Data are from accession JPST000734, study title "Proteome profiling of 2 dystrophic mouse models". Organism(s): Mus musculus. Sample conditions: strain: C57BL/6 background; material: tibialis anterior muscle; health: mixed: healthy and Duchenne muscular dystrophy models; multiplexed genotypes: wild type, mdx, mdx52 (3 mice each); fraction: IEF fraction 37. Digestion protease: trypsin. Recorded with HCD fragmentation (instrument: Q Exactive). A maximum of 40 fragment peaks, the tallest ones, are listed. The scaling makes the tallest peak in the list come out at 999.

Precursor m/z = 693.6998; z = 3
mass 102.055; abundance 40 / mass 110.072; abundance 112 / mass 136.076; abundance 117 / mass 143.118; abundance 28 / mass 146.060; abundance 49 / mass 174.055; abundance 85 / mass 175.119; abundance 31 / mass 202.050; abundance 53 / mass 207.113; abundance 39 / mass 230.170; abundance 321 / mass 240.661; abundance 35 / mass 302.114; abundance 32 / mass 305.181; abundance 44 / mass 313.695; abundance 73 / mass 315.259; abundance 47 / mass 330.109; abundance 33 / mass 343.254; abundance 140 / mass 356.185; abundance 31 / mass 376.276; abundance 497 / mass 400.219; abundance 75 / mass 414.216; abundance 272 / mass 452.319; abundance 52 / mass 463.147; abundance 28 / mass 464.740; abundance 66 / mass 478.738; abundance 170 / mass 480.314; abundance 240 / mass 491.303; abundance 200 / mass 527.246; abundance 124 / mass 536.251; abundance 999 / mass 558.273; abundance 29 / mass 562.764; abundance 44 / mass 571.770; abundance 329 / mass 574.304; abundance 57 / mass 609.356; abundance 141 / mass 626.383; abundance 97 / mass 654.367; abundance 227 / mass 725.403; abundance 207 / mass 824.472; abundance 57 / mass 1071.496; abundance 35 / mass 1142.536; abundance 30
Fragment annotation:
| m/z | ion |
|---|---|
| 102.055 | Imm-E |
| 110.072 | Imm-H |
| 136.076 | Imm-Y |
| 230.170 | intact tag |
| 240.661 | b2^2 |
| 305.181 | b3^2 |
| 315.259 | a1 |
| 343.254 | b1 |
| 376.276 | y1 |
| 414.216 | b4^2 |
| 452.319 | a2 |
| 463.147 | internal W[+31.9898]ED |
| 478.738 | b5^2 |
| 480.314 | b2 |
| 491.303 | y2 |
| 527.246 | b6-18^2 |
| 536.251 | b6^2 |
| 562.764 | b7-18^2 |
| 571.770 | b7^2 |
| 609.356 | b3 |
| 654.367 | y3 |
| 725.403 | y4 |
| 824.472 | y5 |
| 1071.496 | b6 |
| 1142.536 | b7 |
Hits: {"[+229.1629]-LHEW[+31.9898]EDALVAYDK[+229.1629]": 0.90}
Mods: a TMT 6/10/11-plex tag on the N-terminus, dioxidation on W4 and a TMT 6/10/11-plex tag on K13
Formula: C89[13C]8H145N19[15N]2O29
Mass error: +2.4 ppm
Backbone bonds with an ion: 12 of 12
Neutral mass: 2078.078 Da